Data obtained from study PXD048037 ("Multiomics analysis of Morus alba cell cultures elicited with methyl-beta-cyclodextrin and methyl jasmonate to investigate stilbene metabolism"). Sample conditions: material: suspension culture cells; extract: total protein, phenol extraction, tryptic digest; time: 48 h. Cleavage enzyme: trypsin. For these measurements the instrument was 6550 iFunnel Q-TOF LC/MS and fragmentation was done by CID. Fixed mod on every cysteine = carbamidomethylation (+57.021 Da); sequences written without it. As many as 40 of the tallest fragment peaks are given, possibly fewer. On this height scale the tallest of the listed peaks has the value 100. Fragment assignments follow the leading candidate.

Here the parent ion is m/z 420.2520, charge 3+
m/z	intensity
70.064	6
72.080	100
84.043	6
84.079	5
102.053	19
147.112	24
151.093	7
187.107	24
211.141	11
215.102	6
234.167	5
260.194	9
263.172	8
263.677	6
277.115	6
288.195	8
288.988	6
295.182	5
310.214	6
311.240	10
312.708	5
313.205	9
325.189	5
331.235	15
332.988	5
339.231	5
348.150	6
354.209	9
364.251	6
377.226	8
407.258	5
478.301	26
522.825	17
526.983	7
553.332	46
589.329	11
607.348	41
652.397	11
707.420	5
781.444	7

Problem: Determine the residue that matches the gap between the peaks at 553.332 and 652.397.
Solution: The gap is 99.065, which matches valine (V), residue mass 99.068.

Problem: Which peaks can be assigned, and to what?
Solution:
  147.11 y1
  260.19 y2
  331.24 y3
  478.30 y4
  607.35 y5
  522.83 y9²⁺
  215.10 b2
  553.33 b5
  652.40 b6
  781.44 b7
  589.33 y5-H2O
  325.19 b3-H2O
  187.11 a2
  211.14 int(PI)
  310.21 int(PIV)
  70.06 imm. P
  72.08 imm. V
  84.04 imm. E-H2O
  102.05 imm. E

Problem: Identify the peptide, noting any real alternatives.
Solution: DVKPIVEFALK
Posterior probability: 99%